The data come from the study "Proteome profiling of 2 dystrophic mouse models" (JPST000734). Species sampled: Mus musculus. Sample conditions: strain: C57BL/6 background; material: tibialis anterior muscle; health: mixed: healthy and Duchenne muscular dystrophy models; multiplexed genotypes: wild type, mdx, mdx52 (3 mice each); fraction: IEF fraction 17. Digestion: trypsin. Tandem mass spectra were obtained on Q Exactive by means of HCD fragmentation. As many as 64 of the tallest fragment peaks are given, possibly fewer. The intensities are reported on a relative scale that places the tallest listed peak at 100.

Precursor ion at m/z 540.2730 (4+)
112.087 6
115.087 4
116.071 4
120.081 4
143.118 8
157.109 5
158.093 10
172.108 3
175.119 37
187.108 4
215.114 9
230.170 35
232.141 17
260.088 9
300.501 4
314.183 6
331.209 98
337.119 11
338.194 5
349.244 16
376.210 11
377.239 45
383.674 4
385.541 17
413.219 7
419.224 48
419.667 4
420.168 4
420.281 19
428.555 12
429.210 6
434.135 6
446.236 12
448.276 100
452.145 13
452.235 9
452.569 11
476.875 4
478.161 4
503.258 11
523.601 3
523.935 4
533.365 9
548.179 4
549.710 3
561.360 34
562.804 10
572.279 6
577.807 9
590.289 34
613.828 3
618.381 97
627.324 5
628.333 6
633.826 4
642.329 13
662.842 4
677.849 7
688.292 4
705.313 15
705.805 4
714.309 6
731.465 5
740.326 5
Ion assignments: y1 (175.119); y2 (232.141); y3 (331.209); y4 (446.236); y5 (503.258); y6 (590.289); y7 (705.313); y14^2 (714.309); b1 (377.239); b2 (448.276); b3 (561.360); b4 (618.381); b5 (731.465); y1-H2O (157.109); y1-NH3 (158.093); y2-NH3 (215.114); y3-NH3 (314.183); y4-NH3 (429.210); y6-H2O (572.279); y7-NH3 (688.292); a1 (349.244); a2 (420.281); a3 (533.365); int DSG (260.088); int NE(ca)AV (452.145); immonium R-NH3 (112.087); immonium F (120.081); cleaved tag (230.170)
Leading candidate: (tmt)-FALGISAINEAVDSGDVGR, carrying a calcium ion in place of two protons (+37.947 Da) at an undetermined site
Certainty: strong, 90%
From protein: Ras GTPase-activating-like protein IQGAP1 (Iqgap1, Q9JKF1)
Position in protein: 623-641
Measured neutral mass: 2157.063 Da